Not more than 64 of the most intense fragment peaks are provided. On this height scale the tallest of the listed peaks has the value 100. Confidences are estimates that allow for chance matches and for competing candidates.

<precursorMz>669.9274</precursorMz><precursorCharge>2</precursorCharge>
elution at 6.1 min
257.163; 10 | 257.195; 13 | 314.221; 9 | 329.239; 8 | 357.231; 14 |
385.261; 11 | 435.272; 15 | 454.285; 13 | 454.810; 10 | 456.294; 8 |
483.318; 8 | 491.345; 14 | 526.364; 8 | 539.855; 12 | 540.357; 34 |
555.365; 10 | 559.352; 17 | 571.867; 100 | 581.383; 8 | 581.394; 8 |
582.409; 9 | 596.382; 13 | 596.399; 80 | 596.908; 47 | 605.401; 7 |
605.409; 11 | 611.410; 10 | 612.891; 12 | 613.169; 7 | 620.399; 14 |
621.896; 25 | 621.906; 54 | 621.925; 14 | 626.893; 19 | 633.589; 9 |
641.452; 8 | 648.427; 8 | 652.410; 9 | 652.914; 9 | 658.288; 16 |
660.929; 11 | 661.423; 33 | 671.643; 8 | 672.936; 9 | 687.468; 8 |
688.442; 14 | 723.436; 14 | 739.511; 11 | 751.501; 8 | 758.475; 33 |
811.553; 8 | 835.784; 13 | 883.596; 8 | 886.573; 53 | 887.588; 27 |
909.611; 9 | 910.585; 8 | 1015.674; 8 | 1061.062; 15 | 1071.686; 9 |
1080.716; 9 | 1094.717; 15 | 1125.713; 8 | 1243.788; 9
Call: PVAGKKAKKGILE
Probability correct: 0.99
Calculated monoisotopic mass: 1337.8395 Da
Matched intensity: 41%
Bonds covered: 10 of 12
Observed mass: 1337.840 Da
Order not shown by the fragments: P1-V2, G4-K5
Fragment annotation: y5 = 559.352, y7 = 758.475, y8 = 886.573, y10 = 1071.686, y11++ = 571.867, b6 = 581.383, b7 = 652.410, b9++ = 454.810, b10++ = 483.318, b11++ = 539.855, b12++ = 596.399, y11-NH3 = 1125.713, y12-NH3++ = 612.891, b5-H2O = 435.272, p-H2O++ = 660.929, p-NH3++ = 661.423, int AGK = 257.163, int GKK = 314.221

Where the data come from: The sample is from Mus musculus. Sample details: material: liver; extract: endogenous peptide extract. There was no protease digestion in this experiment. The mass spectrometer was timsTOF HT.